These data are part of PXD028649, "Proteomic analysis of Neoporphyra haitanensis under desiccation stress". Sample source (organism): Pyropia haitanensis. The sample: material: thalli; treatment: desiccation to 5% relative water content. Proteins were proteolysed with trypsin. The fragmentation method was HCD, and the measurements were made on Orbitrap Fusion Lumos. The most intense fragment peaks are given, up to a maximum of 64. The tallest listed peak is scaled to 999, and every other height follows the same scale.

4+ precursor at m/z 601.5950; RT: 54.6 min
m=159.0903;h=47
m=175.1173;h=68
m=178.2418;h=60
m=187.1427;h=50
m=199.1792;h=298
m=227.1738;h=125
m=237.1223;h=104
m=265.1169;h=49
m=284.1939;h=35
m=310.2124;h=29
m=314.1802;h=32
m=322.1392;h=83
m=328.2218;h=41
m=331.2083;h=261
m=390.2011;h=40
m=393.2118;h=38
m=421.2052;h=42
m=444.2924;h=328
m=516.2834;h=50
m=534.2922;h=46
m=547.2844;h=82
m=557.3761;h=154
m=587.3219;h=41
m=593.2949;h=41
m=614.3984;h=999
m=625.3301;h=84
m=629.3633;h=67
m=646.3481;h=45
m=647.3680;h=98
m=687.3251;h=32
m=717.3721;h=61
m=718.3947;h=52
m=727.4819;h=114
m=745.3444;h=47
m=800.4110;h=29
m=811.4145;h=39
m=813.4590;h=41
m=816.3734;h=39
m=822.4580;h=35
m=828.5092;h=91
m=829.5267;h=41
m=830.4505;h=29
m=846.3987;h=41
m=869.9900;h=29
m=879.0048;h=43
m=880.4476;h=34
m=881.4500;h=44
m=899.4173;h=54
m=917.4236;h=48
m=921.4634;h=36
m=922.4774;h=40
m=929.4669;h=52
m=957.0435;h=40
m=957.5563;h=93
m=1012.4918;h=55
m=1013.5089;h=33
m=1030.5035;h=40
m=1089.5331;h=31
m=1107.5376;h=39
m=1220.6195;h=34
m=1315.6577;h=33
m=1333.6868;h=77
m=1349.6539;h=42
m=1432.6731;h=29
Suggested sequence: LITYGVLAGDKDSIETIGIIGVR
Estimated confidence: 0.99
Molecular formula: C108H183N27O34
Monoisotopic mass: 2402.3421 Da
Precursor error: +3.7 ppm
Explained intensity: 65%
Bond coverage: 13 of 22
Order taken from the database: G5-V6, A8-S13, E15-T16, G21-V22
Peak identities: 175.1173 = y(1), 331.2083 = y(3), 444.2924 = y(4), 557.3761 = y(5), 614.3984 = y(6), 727.4819 = y(7), 957.5563 = y(9), 822.4580 = y(16)²⁺, 879.0048 = y(17)²⁺, 957.0435 = y(19)²⁺, 227.1738 = b(2), 328.2218 = b(3), 647.3680 = b(6), 1333.6868 = b(13), 314.1802 = y(3)-NH3, 813.4590 = y(16)-H2O²⁺, 869.9900 = y(17)-H2O²⁺, 310.2124 = b(3)-H2O, 629.3633 = b(6)-H2O, 199.1792 = a(2), 237.1223 = TY-CO internal, 265.1169 = TY internal, 284.1939 = VLA internal, 322.1392 = TYG internal, 421.2052 = TYGV internal